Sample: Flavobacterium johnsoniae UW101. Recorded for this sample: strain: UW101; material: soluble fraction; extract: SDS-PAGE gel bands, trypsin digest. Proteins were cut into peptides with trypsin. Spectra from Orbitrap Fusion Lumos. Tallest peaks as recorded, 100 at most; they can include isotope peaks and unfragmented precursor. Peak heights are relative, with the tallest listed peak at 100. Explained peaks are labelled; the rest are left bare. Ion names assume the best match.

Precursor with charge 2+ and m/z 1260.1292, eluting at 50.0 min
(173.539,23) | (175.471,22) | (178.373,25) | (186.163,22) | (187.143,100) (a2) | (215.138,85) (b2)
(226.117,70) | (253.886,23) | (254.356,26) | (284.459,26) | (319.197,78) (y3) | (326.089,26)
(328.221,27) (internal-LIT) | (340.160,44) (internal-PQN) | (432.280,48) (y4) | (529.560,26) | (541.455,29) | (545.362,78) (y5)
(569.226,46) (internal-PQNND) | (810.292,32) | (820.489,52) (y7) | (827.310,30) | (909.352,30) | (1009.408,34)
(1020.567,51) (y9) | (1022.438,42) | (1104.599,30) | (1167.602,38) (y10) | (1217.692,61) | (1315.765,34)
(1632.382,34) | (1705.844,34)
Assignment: TIVPQNNDEEVLM(+15.99)EAFQLITAK
Probability correct: 0.90
Explained intensity: 49%; Cleavages seen: 7 of 21; Protein match: Ribosome-binding ATPase YchF (ychF, A5FH20); Location: 178-199; Taxon: Flavobacterium johnsoniae; Measured neutral mass: 2518.244 Da; Order taken from the database: T1-I2, V3-L12, E14-A15, F16-Q17, T20-K22